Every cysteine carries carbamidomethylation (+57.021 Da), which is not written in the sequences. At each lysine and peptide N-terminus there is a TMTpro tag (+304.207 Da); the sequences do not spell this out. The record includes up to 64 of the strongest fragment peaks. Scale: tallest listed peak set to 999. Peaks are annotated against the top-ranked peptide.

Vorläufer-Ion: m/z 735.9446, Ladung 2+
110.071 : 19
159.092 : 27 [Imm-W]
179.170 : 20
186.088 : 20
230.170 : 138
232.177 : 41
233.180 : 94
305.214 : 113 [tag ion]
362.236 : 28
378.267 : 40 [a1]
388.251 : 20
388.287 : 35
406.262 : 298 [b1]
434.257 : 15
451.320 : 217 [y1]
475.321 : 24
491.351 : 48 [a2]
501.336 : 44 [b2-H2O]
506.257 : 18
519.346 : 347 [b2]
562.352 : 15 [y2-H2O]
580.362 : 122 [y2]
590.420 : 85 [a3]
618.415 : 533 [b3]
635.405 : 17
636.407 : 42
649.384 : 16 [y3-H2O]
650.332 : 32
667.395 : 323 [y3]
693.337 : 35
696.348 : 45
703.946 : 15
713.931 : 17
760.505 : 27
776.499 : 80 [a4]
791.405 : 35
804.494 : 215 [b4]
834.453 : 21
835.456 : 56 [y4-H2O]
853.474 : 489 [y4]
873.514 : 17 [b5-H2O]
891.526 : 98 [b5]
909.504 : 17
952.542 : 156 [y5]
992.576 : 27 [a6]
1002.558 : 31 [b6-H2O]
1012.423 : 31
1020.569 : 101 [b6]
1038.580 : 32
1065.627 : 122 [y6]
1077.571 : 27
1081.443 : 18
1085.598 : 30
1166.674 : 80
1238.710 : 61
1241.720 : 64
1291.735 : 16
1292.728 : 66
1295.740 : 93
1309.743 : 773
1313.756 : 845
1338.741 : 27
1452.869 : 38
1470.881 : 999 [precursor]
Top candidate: TLVWSEK
Conf.: 0.99
PTMs: only the fixed ones; Molecular formula: C56[13C]14H113N11[15N]4O18; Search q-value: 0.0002; From protein: Leukotriene A-4 hydrolase (Lta4h, P30349); Position in protein: 219-225; Taxon: Rattus norvegicus; Residues whose order the peaks leave open: none

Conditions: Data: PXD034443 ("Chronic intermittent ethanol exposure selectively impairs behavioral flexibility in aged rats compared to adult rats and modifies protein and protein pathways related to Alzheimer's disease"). The sample under study is from Rattus norvegicus. Conditions of this sample: material: hippocampus; time: aged (70 weeks old at start); tmt mix: ethanol gavage and water gavage rats; fraction: 12. The proteins underwent trypsin digestion. Spectrometer: Q Exactive HF.